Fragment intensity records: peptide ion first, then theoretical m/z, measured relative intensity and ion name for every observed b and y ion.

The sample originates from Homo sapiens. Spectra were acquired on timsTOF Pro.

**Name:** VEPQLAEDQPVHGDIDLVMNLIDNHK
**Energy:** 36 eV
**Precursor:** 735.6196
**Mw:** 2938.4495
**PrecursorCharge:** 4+
add_peak(492.750, 100) <y8^2+>
add_peak(513.242, 32) <y4>
add_peak(626.326, 52) <y5>
add_peak(700.844, 48) <b13^2+>
add_peak(739.410, 93) <y6>
add_peak(758.357, 43) <b14^2+>
add_peak(798.906, 78) <y14^2+>
add_peak(814.899, 53) <b15^2+>
add_peak(965.496, 68) <y17^2+>
add_peak(1083.562, 41) <y9>
add_peak(1151.560, 74) <y20^2+>
add_peak(1243.621, 29) <y22^2+>
//

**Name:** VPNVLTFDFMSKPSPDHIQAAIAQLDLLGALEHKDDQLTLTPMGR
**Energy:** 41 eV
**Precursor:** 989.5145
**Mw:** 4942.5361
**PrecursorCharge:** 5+
add_peak(460.234, 87) <y4>
add_peak(674.365, 78) <y6>
add_peak(690.355, 69) <b12^2+>
add_peak(775.413, 48) <y7>
add_peak(888.497, 60) <y8>
add_peak(941.478, 100) <y17^2+>
add_peak(956.967, 50) <b17^2+>
add_peak(998.020, 45) <y18^2+>
add_peak(1013.509, 97) <b18^2+>
add_peak(1033.535, 75) <b9>
add_peak(1112.076, 45) <y20^2+>
add_peak(1113.057, 58) <b20^2+>
add_peak(1164.576, 28) <b10>
add_peak(1232.647, 69) <y22^2+>
//

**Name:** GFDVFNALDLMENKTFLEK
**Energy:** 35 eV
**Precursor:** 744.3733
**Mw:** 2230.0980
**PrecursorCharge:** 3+
add_peak(320.124, 71) <b3>
add_peak(536.308, 86) <y4>
add_peak(626.834, 92) <y10^2+>
add_peak(637.356, 77) <y5>
add_peak(684.347, 82) <y11^2+>
add_peak(740.889, 70) <y12^2+>
add_peak(751.341, 70) <b7>
add_peak(776.408, 69) <y13^2+>
add_peak(833.429, 100) <y14^2+>
add_peak(879.493, 17) <y7>
add_peak(906.964, 75) <y15^2+>
add_peak(956.498, 85) <y16^2+>
add_peak(1008.536, 66) <y8>
add_peak(1014.011, 57) <y17^2+>
add_peak(1139.577, 24) <y9>
add_peak(1252.661, 30) <y10>
add_peak(1367.688, 24) <y11>
//

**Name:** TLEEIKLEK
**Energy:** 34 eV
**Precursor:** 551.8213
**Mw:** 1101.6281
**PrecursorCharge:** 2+
add_peak(215.139, 91) <b2>
add_peak(344.182, 54) <b3>
add_peak(389.239, 46) <y3>
add_peak(517.334, 100) <y4>
add_peak(630.419, 51) <y5>
add_peak(759.461, 47) <y6>
add_peak(888.504, 62) <y7>
add_peak(1001.588, 10) <y8>
//

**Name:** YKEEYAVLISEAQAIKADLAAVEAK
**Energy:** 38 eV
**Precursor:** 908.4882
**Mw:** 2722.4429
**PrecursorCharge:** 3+
add_peak(292.166, 42) <b2>
add_peak(421.208, 12) <b3>
add_peak(446.261, 52) <y4>
add_peak(508.293, 63) <y10^2+>
add_peak(517.298, 6) <y5>
add_peak(550.251, 55) <b4>
add_peak(663.335, 61) <b11^2+>
add_peak(701.419, 32) <y7>
add_peak(713.314, 62) <b5>
add_peak(784.351, 35) <b6>
add_peak(807.938, 74) <y16^2+>
add_peak(816.446, 20) <y8>
add_peak(864.481, 54) <y17^2+>
add_peak(883.420, 39) <b7>
add_peak(887.483, 23) <y9>
add_peak(921.023, 100) <y18^2+>
add_peak(996.504, 35) <b8>
add_peak(1006.075, 68) <y20^2+>
add_peak(1015.578, 28) <y10>
add_peak(1104.083, 27) <b20^2+>
add_peak(1109.588, 50) <b9>
add_peak(1216.650, 25) <y23^2+>
add_peak(1289.176, 63) <b24^2+>
add_peak(1527.838, 30) <y15>
//

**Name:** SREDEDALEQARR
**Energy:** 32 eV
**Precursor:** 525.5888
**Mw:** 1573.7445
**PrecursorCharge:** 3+
add_peak(530.316, 49) <y4>
add_peak(666.313, 54) <y11^2+>
add_peak(700.824, 100) <b12^2+>
add_peak(732.279, 40) <b6>
add_peak(803.317, 55) <b7>
add_peak(1045.443, 51) <b9>
//

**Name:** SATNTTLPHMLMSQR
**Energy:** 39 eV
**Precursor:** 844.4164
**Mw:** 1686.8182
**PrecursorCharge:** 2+
add_peak(521.250, 100) <y4>
add_peak(576.262, 74) <b6>
add_peak(689.346, 89) <b7>
add_peak(923.458, 67) <b9>
add_peak(999.486, 77) <y8>
//

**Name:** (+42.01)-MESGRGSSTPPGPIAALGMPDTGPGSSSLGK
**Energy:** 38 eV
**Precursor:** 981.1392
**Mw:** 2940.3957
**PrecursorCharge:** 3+
add_peak(317.218, 92) <y3>
add_peak(642.288, 78) <b13^2+>
add_peak(698.830, 90) <b14^2+>
add_peak(732.389, 58) <y8>
add_peak(734.348, 43) <b15^2+>
add_peak(769.867, 92) <b16^2+>
add_peak(789.410, 64) <y9>
add_peak(826.409, 88) <b17^2+>
add_peak(854.920, 94) <b18^2+>
add_peak(920.440, 100) <b19^2+>
add_peak(935.389, 59) <b9>
add_peak(1004.014, 65) <y22^2+>
add_peak(1032.442, 86) <b10>
add_peak(1054.538, 40) <y23^2+>
add_peak(1102.537, 50) <y12>
add_peak(1186.516, 44) <b12>
add_peak(1233.578, 60) <y13>
add_peak(1290.599, 55) <y14>
add_peak(1313.100, 58) <b28^2+>
add_peak(1403.683, 54) <y15>
add_peak(1474.721, 77) <y16>
//